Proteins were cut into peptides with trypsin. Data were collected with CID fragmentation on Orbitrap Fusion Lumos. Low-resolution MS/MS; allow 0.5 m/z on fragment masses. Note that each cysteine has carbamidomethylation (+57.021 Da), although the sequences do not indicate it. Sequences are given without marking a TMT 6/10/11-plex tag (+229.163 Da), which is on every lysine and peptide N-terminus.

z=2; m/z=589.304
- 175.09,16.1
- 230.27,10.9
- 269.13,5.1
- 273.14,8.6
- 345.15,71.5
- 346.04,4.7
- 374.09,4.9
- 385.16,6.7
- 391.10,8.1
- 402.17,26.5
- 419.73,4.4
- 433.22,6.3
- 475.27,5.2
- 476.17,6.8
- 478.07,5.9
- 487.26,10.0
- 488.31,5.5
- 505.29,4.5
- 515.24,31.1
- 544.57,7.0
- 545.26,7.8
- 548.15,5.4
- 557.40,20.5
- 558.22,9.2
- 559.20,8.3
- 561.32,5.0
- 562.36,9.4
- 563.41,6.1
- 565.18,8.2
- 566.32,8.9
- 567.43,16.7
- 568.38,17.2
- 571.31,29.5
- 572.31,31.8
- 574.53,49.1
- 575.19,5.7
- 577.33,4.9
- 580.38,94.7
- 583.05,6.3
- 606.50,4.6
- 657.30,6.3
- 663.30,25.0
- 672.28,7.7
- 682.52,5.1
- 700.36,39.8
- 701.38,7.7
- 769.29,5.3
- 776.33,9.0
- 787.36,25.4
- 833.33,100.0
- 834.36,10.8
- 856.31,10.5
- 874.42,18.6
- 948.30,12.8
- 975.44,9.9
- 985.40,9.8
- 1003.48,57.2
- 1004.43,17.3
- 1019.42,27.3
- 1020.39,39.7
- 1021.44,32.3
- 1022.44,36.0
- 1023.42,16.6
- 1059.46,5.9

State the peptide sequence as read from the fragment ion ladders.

In neutral form, the 2+ precursor at m/z 589.304 has a mass of 1176.593 Da.

y ladder, starting at 19.018 for water plus a proton, read from the C-terminus:
y1 175.09: +156.07 = R
y3 391.10: +216.01 = a gap consistent with D + T, or E + S
y4 478.07: +86.97 = S
y6 663.30: +185.23 = a gap consistent with A + N, or G + Q
y7 776.33: +113.03 = L/I
y8 833.33: +57.00 = G
Whole peptide (MH+) minus the last y ion: 344.27 = D with the terminal +229.16

b ladder, starting at 1.007 for a proton, read from the N-terminus:
b1 345.15: +344.14 = D with the terminal +229.16
b2 402.17: +57.02 = G
b3 515.24: +113.07 = L/I
b4 572.31: +57.07 = G
b5 700.36: +128.05 = Q
b6 787.36: +87.00 = S
b7 874.42: +87.06 = S
b8 1003.48: +129.06 = E
From the last b ion to the whole peptide (MH+ - H2O): 156.11 = R

DGLGQSSER, calculated mass 1176.594 Da, is the peptide that was matched. The steps do not tell L from I, so the letters chosen there are not shown by the ladders.

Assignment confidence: 99%
Annotated peaks: y1 175.09, y3 391.10, y4 478.07, y6 663.30, y7 776.33, y8 833.33, b1 345.15, b2 402.17, b3 515.24, b4 572.31, b5 700.36, b6 787.36, b7 874.42, b8 1003.48, b2-NH3 385.16, b6-H2O 769.29, b7-H2O 856.31, b8-H2O 985.40, a3 487.26, a5 672.28, a8 975.44, p-H2O++ 580.38, b5 isotope 701.38, y8 isotope 834.36, b8 isotope 1004.43